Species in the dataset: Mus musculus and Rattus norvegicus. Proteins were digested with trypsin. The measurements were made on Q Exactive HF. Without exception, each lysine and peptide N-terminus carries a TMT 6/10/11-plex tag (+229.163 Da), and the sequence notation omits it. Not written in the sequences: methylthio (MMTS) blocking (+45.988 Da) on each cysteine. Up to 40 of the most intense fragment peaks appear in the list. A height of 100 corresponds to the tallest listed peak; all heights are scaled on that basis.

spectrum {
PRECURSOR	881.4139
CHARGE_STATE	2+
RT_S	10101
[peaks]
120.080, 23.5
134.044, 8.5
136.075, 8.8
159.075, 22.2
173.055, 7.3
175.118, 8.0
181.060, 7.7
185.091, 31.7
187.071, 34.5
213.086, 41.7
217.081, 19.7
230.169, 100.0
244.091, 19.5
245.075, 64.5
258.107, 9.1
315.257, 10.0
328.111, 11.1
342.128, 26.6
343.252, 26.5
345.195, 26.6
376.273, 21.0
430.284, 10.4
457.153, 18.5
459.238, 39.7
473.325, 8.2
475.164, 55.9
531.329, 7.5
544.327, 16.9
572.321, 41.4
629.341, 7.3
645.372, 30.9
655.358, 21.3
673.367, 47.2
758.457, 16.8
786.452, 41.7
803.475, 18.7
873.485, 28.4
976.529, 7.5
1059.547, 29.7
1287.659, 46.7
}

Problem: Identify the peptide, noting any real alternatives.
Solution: LSTNIDADLDPDED, confident

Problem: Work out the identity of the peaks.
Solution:
| m/z | ion |
|---|---|
| 230.169 | tag ion |
| 245.075 | y2-H2O |
| 475.164 | y4 |
| 1287.659 | b10 |
| 645.372 | b4 |
| 1059.547 | b8 |
| 873.485 | b6 |
| 342.128 | internal-PDE |
| 343.252 | b1 |
| 457.153 | y4-H2O |
| 758.457 | b5 |
| 328.111 | internal-DPD |
| 430.284 | b2 |
| 315.257 | a1 |
| 134.044 | y1 |
| 531.329 | b3 |

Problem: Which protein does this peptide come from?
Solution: Triple QxxK/R motif-containing protein (Triqk, Q5EB66, Rattus norvegicus), residues 73 to 86.

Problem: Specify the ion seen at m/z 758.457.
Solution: Assignment for m/z 758.457: b5, i.e. the first 5 residues (LSTNI), charge 1+.